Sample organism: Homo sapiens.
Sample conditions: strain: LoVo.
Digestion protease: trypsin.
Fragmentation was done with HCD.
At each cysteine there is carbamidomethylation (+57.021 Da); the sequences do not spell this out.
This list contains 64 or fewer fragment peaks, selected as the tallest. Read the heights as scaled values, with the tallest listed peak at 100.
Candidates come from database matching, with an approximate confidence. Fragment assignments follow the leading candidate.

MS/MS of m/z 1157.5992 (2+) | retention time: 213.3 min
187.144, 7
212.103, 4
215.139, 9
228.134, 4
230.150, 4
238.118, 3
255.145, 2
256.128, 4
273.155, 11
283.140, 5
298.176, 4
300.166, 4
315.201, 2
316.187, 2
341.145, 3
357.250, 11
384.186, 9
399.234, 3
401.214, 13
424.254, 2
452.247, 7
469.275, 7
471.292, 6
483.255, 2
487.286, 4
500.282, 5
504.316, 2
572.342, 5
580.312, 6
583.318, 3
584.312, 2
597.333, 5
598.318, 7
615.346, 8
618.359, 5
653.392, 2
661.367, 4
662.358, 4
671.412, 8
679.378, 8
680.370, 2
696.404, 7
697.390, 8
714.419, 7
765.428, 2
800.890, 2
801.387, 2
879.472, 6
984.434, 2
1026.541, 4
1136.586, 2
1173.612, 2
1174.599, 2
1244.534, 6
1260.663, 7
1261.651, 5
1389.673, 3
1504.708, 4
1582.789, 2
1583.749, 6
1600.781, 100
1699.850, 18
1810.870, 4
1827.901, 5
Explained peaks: 357.250 is y3 +PLK | 471.292 is y4 +N | 618.359 is y5 +F | 765.428 is y6 +F | 879.472 is y7 +N | 1026.541 is y8 +F | 1173.612 is y9 +F | 1389.673 is y11 +ES | 1600.781 is y13 +PN | 800.890 is y13 2+ | 1699.850 is y14 +V | 1827.901 is y15 +Q | 215.139 is b2 +TI | 316.187 is b3 +T | 487.286 is b4 +K(+43.01) | 615.346 is b5 +Q | 714.419 is b6 +V | 1583.749 is y13-NH3 | 1810.870 is y15-NH3 | 298.176 is b3-H2O | 469.275 is b4-H2O | 597.333 is b5-H2O | 598.318 is b5-NH3 | 696.404 is b6-H2O | 697.390 is b6-NH3 | 187.144 is a2 | 212.103 is int. PN | 228.134 is int. QV | 255.145 is int. TK(+43.01)-H2O | 273.155 is int. TK(+43.01) | 300.166 is int. K(+43.01)Q | 341.145 is int. PNE | 399.234 is int. K(+43.01)QV | 401.214 is int. TK(+43.01)Q | 500.282 is int. TK(+43.01)QV | 801.387 is y13 2+ 13C
Best candidate: TITK(+43.01)QVPNESFFNFFNPLK
Posterior probability: 85%
Not ruled out: (+43.01)-TITKQVPNESFFNFFNPLK [10%]
Positional isomers that this scan does not fully resolve.
Monoisotopic mass: 2313.1794 Da; Mass error: +1.9 ppm; Share of listed intensity explained: 73%; Backbone bonds with an ion: 13 of 18; Source protein: Nucleosome assembly protein 1-like 4 (NAP1L4, Q99733); Protein positions: 279-297; Neutral mass: 2313.184 Da; Residues the ladder does not order: T1-I2, P7-N8, E9-S10, P17-K19